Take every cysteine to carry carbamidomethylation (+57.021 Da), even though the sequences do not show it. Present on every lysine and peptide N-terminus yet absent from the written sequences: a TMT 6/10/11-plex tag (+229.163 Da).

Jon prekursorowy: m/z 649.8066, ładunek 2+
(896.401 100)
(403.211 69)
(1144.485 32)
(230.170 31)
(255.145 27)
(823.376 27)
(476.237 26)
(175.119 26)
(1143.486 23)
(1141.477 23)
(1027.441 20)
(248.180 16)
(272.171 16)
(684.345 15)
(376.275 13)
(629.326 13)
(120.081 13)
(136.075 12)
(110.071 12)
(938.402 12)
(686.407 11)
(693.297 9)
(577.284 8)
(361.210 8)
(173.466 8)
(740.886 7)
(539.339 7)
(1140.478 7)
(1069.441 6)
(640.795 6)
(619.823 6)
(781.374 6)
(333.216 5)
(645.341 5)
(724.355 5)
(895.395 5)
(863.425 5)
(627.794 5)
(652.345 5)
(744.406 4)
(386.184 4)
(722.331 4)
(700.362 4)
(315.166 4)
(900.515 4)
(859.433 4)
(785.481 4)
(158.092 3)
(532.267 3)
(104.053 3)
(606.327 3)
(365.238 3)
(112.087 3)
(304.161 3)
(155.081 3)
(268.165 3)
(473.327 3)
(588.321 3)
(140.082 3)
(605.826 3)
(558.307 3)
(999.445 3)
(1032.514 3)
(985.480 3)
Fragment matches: 175.119 is y1 +R, 272.171 is y2 +P, 403.211 is y3 +M, 722.331 is y6 +FGD, 823.376 is y7 +T, 938.402 is y8 +D, 361.210 is b1 +M, 476.237 is b2 +D, 577.284 is b3 +T, 724.355 is b4 +F, 781.374 is b5 +G, 896.401 is b6 +D, 1027.441 is b7 +M, 158.092 is y1-NH3, 255.145 is y2-NH3, 386.184 is y3-NH3, 333.216 is a1, 999.445 is a7, 640.795 is prec-H2O^2, 104.053 is imm. M, 112.087 is imm. R-NH3, 120.081 is imm. F, 230.170 is intact tag
ID: MDTFGDMPR (high)
Chemical formula: C52[13C]4H88N13[15N]O17S2
Calculated mass: 1297.5998 Da
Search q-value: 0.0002
From protein: Replication protein A subunit (CTHT_0051760, G0SDH1)
Location: 580-588
Organism: Chaetomium thermophilum
Order not shown by the fragments: none

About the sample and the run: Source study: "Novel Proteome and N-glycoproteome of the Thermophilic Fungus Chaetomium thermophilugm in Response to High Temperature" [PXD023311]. organism=Thermochaetoides thermophila. Experimental condition: strain: CGMCC 3.17990; material: mycelium; medium: CCM medium; time: 3 days growth; temperature: 30, 50 and 55 °C mixed in one TMT set; fraction: 15. The digest was prepared with trypsin. Fragmentation was carried out by HCD, with Q Exactive Plus as the instrument.